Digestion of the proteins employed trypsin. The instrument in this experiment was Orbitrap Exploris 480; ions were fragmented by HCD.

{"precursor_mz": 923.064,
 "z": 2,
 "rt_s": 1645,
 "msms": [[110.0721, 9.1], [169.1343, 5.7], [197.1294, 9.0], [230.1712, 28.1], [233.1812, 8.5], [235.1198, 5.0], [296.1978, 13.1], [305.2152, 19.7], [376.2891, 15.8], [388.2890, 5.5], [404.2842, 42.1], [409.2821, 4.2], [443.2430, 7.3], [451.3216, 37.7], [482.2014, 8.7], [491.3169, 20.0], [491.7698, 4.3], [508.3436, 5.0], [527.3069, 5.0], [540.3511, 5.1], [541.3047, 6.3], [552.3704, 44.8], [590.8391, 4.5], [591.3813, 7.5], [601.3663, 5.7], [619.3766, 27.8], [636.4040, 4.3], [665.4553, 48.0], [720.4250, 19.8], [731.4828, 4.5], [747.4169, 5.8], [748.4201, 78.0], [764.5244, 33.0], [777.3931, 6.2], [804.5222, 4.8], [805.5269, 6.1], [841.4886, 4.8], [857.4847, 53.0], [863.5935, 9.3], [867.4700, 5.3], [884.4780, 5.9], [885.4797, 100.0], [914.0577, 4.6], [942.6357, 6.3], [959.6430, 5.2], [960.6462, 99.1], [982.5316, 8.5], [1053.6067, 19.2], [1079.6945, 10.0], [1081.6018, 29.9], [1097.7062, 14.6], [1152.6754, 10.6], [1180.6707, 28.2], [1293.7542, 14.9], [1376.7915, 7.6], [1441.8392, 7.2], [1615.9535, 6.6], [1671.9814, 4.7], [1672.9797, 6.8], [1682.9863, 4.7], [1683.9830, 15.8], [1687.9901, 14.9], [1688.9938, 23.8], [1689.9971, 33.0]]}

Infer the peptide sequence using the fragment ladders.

From precursor m/z 923.064 and charge 2+, the neutral mass comes to 1844.113 Da.

Here is the y series, read from the C-terminus and starting from water plus a proton (19.018):
y1 451.3216: +432.3038 = K(+304.21)
y2 552.3704: +101.0488 = T
y3 665.4553: +113.0849 = L/I
y4 764.5244: +99.0691 = V
y5 863.5935: +99.0691 = V
y6 960.6462: +97.0527 = P
y7 1097.7062: +137.0600 = H
y? 1441.8392: +344.1330 = a gap, not read here
Last y -> MH+ (whole peptide): 403.28 = V with the terminal +304.21

b series, N-terminal end first, starting from the mass of a proton (1.007):
b1 404.2842: +403.2769 = V with the terminal +304.21
b2 491.3169: +87.0327 = S
b3 619.3766: +128.0597 = Q
b4 748.4201: +129.0435 = E
b5 885.4797: +137.0596 = H
b6 982.5316: +97.0519 = P
b7 1081.6018: +99.0702 = V
b8 1180.6707: +99.0689 = V
b9 1293.7542: +113.0835 = L/I
MH+ less water exceeds the last b ion by 533.36, corresponding to tentatively K(+304.21) + T, order unknown

Spectrum assigned to [TMTpro]-VSQEHPVVLTK[TMTpro] (calc. 1844.102 Da). The mass differences alone cannot distinguish L from I.

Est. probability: 99%
Explained peaks:
- imm(H), 110.0721
- int(PV-CO), 169.1343
- int(PV), 197.1294
- int(HP), 235.1198
- int(PVV), 296.1978
- whole tag, 305.2152
- a1, 376.2891
- b1, 404.2842
- int(PVVL), 409.2821
- b5²⁺, 443.2430
- y1, 451.3216
- int(SQEH), 482.2014
- b2, 491.3169
- b6²⁺, 491.7698
- y7-H2O²⁺, 540.3511
- b7²⁺, 541.3047
- y2, 552.3704
- b8²⁺, 590.8391
- a3, 591.3813
- b3-H2O, 601.3663
- b3, 619.3766
- y3, 665.4553
- a4, 720.4250
- b4, 748.4201
- y4, 764.5244
- a5, 857.4847
- y5, 863.5935
- b5-H2O, 867.4700
- b5, 885.4797
- precursor-H2O²⁺, 914.0577
- y6-H2O, 942.6357
- y6, 960.6462
- b6, 982.5316
- a7, 1053.6067
- y7-H2O, 1079.6945
- b7, 1081.6018
- y7, 1097.7062
- a8, 1152.6754
- b8, 1180.6707
- b9, 1293.7542
- b10-H2O, 1376.7915
- y10, 1441.8392